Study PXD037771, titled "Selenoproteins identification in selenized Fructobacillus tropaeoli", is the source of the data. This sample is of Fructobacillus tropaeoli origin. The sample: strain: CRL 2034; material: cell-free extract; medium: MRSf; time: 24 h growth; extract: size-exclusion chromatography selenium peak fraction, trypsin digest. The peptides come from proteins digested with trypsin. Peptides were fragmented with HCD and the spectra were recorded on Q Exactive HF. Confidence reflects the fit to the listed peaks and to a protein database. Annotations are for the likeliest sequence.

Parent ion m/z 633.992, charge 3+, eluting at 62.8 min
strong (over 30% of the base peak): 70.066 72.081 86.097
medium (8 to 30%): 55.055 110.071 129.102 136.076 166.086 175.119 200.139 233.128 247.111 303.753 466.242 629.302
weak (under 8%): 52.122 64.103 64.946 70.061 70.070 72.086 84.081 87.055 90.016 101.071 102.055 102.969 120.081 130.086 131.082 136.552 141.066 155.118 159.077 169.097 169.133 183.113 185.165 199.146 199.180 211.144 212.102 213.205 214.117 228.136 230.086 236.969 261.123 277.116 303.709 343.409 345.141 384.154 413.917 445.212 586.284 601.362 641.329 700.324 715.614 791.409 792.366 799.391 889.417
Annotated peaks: 175.12 [y1] | 466.24 [y4] | 629.30 [y5] | 792.37 [y6] | 889.42 [y7] | 445.21 [y7^2+] | 159.08 [b2] | 345.14 [b4] | 586.28 [b6] | 700.32 [b7] | 799.39 [b8] | 141.07 [b2-H2O] | 212.10 [b3-H2O] | 131.08 [a2] | 199.15 [VV internal] | 200.14 [IN-CO internal] | 211.14 [LP internal] | 214.12 [NV internal] | 228.14 [IN internal] | 233.13 [PY-CO internal] | 261.12 [PY internal] | 384.15 [YYG internal] | 70.07 [imm(P)] | 72.08 [imm(V)] | 86.10 [imm(L/I)] | 87.06 [imm(N)] | 101.07 [imm(Q)] | 136.08 [imm(Y)]
Sequence: ASADQINVVLPYYGYAR
How sure: 0.99
Could also be: nothing close
Molecular formula: C87H130N22O26 | Monoisotopic mass: 1898.9527 Da | Explained intensity: 68% | Bond coverage: 10 of 16 | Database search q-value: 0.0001 | From protein: Ribose-phosphate pyrophosphokinase (prsA, A0A3F3HGJ3) | Location: 82-98 | Protein's organism: Fructobacillus tropaeoli